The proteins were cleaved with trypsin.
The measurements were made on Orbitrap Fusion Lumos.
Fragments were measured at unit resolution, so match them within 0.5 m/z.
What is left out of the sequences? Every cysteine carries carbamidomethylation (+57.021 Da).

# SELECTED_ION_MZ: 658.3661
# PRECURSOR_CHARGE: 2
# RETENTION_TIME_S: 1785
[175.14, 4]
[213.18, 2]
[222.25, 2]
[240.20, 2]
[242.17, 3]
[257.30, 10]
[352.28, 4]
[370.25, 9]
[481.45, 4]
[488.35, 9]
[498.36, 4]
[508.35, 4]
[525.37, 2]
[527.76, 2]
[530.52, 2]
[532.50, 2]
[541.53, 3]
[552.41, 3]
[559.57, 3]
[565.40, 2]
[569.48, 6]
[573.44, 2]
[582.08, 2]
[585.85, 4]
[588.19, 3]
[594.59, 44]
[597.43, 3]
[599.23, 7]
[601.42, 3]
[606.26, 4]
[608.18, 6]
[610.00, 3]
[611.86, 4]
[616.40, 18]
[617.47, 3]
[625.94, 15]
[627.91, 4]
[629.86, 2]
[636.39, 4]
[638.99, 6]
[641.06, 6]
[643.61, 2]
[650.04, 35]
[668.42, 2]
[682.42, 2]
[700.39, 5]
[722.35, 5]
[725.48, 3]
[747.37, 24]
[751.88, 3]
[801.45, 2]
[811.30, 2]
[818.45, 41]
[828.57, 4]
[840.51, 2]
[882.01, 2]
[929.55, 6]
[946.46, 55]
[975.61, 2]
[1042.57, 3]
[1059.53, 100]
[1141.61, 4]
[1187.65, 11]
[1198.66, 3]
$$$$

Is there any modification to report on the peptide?
No.

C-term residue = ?
R (arginine).

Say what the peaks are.
* 175.14 = y1+
* 488.35 = y5+
* 616.40 = y6+
* 747.37 = y7+
* 818.45 = y8+
* 946.46 = y9+
* 1059.53 = y10+
* 1187.65 = y11+
* 594.59 = y11++
* 257.30 = b2+
* 370.25 = b3+
* 498.36 = b4+
* 569.48 = b5+
* 700.39 = b6+
* 828.57 = b7+
* 1141.61 = b11+
* 599.23 = y6-NH3+
* 240.20 = b2-NH3+
* 352.28 = b3-H2O+
* 481.45 = b4-NH3+
* 552.41 = b5-NH3+
* 682.42 = b6-H2O+
* 617.47 = y6+ M+1

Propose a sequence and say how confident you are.
KKLQAMQGGQAR
Match probability: 99%

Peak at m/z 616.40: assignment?
The peak at m/z 616.40 is y6+: the last 6 residues (QGGQAR), charge 1+.